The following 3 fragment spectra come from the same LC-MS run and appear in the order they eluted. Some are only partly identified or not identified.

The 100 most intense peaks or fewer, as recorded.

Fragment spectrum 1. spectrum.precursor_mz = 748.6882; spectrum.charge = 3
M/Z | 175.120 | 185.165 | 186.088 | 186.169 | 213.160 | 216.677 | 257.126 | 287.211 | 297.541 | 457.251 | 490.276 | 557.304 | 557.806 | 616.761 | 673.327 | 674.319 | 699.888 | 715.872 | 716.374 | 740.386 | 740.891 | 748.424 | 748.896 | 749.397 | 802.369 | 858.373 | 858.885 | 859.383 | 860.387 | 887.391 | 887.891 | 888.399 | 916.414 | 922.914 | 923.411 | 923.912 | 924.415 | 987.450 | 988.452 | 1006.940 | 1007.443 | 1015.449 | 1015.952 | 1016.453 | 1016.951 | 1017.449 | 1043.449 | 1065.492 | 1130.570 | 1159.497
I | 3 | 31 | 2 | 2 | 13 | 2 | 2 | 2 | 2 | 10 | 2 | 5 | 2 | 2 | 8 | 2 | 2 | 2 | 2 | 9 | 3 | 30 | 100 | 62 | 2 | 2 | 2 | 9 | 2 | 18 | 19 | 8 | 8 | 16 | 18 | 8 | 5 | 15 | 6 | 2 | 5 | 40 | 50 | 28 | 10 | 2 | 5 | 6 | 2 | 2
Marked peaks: y1 +R = 175.120, y5 = 457.251, y7 +SE = 673.327, y8 +E = 802.369, y9 +G = 859.383, y10 +G = 916.414, y11 +A = 987.450, y13 +GD = 1159.497, y19^2 = 858.885, y20^2 +G = 887.391, y21^2 +A = 922.914, y23^2 +GQ = 1015.449, b2 +LV = 213.160, y23-NH3^2 = 1006.940, a2 = 185.165, int. GQ = 186.088, int. GQA = 257.126, a2 M+1 = 186.169, y9 M+1 = 860.387, y20^2 M+1 = 887.891, y20^2 M+2 = 888.399, y21^2 M+1 = 923.411, y21^2 M+2 = 923.912, y21^2 M+3 = 924.415, y11 M+1 = 988.452, y23-NH3^2 M+1 = 1007.443, y23^2 M+1 = 1015.952, y23^2 M+2 = 1016.453, y23^2 M+3 = 1016.951
Likeliest peptide: LVGQAGGGRGTEGDAGGESEGPAGR as its M+2 isotope [firm]

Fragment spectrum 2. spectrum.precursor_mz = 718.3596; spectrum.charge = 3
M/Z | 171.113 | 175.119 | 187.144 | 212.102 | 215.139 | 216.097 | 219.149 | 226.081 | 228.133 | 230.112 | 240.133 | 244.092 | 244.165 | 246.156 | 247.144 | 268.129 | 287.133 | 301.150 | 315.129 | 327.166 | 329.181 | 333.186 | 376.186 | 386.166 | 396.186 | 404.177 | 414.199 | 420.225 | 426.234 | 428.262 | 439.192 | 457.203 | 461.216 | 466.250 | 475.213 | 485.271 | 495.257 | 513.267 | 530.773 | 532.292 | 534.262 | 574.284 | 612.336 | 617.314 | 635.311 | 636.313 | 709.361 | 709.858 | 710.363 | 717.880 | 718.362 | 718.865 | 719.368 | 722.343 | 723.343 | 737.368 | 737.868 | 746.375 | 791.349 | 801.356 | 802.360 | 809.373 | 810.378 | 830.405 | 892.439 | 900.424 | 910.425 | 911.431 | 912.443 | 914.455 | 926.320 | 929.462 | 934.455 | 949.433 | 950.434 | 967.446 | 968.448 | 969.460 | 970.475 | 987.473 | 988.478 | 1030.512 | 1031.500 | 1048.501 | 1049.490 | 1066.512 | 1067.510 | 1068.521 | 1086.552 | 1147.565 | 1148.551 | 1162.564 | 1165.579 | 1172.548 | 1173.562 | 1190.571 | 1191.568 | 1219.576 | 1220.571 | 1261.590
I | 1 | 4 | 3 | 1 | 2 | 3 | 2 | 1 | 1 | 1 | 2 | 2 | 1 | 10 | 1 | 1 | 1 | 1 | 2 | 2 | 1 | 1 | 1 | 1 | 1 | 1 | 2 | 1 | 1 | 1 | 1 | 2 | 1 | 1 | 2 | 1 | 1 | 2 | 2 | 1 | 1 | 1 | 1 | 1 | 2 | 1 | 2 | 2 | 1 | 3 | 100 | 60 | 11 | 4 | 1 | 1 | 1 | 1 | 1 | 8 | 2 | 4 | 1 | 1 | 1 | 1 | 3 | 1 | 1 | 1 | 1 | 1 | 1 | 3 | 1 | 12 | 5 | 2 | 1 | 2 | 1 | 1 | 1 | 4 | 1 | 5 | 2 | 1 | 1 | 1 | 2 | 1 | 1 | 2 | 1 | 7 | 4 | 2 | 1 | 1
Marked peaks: y1 +R = 175.119, y3 +GT = 333.186, y4 +S = 420.225, y5 +N = 534.262, y6 +T = 635.311, y7 +S = 722.343, y8 +S = 809.373, y9 +T = 910.425, y10 +G = 967.446, y11 +V = 1066.512, y12 +V = 1165.579, y16^2 = 746.375, b5 = 404.177, b6 +A = 475.213, b7 +V = 574.284, b12 = 987.473, b13 +V = 1086.552, y8-H2O^2 = 396.186, y10-H2O = 949.433, y11-H2O = 1048.501, y11-NH3 = 1049.490, y12-H2O = 1147.565, y12-NH3 = 1148.551, y13-NH3 = 1219.576, y16-H2O^2 = 737.368, b3-H2O = 244.092, b4-H2O = 315.129, b5-H2O = 386.166, b6-H2O = 457.203, a5 = 376.186, int. AV = 171.113, int. SAA-H2O = 212.102, int. TN = 216.097, int. GAV = 228.133, int. SAA = 230.112, int. SAAA = 301.150, int. PTGA = 327.166, int. AAVS = 329.181, int. PTGAV = 426.234, y6 M+1 = 636.313, y7 M+1 = 723.343, y16-H2O^2 M+1 = 737.868, y8 M+1 = 810.378, y9 M+1 = 911.431, y10-H2O M+1 = 950.434, y10 M+1 = 968.448, b12 M+1 = 988.478, y11 M+1 = 1067.510, y11 M+2 = 1068.521, y13-NH3 M+1 = 1220.571
Likeliest peptide: SSSAAAVSPTGAVVGTSSTNSGTR as its M+1 isotope [firm]

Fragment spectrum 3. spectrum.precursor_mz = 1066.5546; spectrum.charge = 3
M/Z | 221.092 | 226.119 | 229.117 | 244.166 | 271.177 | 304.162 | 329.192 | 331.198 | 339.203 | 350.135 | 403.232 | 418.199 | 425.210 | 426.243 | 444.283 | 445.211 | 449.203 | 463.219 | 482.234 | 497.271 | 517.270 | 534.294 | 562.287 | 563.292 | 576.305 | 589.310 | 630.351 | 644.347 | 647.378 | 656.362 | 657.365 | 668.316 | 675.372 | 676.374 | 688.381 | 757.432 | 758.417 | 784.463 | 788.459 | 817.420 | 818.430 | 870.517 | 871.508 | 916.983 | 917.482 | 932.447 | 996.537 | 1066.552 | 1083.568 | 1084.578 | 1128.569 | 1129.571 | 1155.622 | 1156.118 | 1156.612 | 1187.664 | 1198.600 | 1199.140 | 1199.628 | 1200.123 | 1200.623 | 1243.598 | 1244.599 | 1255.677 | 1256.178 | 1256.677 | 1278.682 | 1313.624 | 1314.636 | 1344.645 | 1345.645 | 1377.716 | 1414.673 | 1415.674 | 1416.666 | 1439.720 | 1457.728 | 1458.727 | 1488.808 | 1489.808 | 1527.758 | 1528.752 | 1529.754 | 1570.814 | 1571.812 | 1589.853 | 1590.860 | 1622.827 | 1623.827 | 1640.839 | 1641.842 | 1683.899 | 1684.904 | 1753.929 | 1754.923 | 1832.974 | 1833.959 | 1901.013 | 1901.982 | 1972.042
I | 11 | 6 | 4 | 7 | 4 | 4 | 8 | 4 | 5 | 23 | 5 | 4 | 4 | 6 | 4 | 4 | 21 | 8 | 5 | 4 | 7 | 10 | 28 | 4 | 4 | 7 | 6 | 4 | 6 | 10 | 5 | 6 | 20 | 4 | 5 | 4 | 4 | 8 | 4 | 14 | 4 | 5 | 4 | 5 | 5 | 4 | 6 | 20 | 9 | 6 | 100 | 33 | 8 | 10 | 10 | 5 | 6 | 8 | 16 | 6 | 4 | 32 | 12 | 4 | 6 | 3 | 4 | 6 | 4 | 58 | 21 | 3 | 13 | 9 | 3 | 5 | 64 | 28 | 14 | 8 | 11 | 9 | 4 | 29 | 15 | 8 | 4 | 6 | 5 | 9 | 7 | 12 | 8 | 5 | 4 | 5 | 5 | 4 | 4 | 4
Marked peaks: y2 +PK = 244.166, y3 +S = 331.198, y4 +L = 444.283, y6 +PD = 656.362, y7 +K = 784.463, y9 +PD = 996.537, y10 +S = 1083.568, y11 +D = 1198.600, y12 +D = 1313.624, y13 +T = 1414.673, y14 +L = 1527.758, y15 +L = 1640.839, y16 +L = 1753.929, y17 +F = 1901.013, y18 +A = 1972.042, y21^2 +PQL = 1155.622, y22^2 +S = 1199.140, y23^2 +I = 1255.677, y15-H2O = 1622.827, b7-H2O = 482.234, b8-H2O = 668.316, y6 M+1 = 657.365, y10 M+1 = 1084.578, y21^2 M+1 = 1156.118, y21^2 M+2 = 1156.612, y23^2 M+1 = 1256.178, y23^2 M+2 = 1256.677, y12 M+1 = 1314.636, y13 M+1 = 1415.674, y13 M+2 = 1416.666, y14 M+1 = 1528.752, y14 M+2 = 1529.754, y15-H2O M+1 = 1623.827, y15 M+1 = 1641.842, y16 M+1 = 1754.923
Likeliest peptide: AAAAGTGWISPQLAFLLLTDDSPDKPDLSPK as its M+2 isotope [fair] or AAAAGTGWISPQ[+0.9840]LAFLLLTDDSPDKPDLSPK as its M+1 isotope [speculative]

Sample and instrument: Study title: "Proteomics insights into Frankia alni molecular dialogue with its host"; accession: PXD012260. The material is from Frankia alni ACN14a. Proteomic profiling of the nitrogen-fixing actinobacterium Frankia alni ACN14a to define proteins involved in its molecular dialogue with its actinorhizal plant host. Experimental condition: strain: ACN14a. Proteins were cut into peptides with trypsin. What were the spectra measured on? Q Exactive.